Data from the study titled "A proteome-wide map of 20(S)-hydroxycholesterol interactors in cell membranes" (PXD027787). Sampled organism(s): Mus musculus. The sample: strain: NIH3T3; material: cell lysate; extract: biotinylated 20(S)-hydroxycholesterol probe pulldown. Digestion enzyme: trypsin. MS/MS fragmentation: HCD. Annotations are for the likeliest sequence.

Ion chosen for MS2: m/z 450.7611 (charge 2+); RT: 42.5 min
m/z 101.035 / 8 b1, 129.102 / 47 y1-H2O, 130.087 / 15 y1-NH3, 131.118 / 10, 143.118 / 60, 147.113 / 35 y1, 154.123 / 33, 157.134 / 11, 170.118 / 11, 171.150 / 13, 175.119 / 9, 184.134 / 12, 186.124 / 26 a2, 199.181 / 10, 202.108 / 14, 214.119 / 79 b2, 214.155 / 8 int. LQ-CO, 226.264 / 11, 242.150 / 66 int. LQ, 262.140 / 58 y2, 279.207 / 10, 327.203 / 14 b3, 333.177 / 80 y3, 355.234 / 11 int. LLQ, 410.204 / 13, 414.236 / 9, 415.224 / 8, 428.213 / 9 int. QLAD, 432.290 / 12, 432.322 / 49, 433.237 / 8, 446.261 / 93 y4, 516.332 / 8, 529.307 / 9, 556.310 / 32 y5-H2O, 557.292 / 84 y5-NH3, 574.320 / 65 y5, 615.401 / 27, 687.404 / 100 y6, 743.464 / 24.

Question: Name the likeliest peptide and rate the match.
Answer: {"[Carbamyl]-GLLQLADK": "85%", "anything else": "15%"}

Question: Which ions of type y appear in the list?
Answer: y1, y2, y3, y4, y5 and y6.

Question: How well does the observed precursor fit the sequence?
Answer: The m/z calculates to 450.7611, so the error is 0.0 ppm.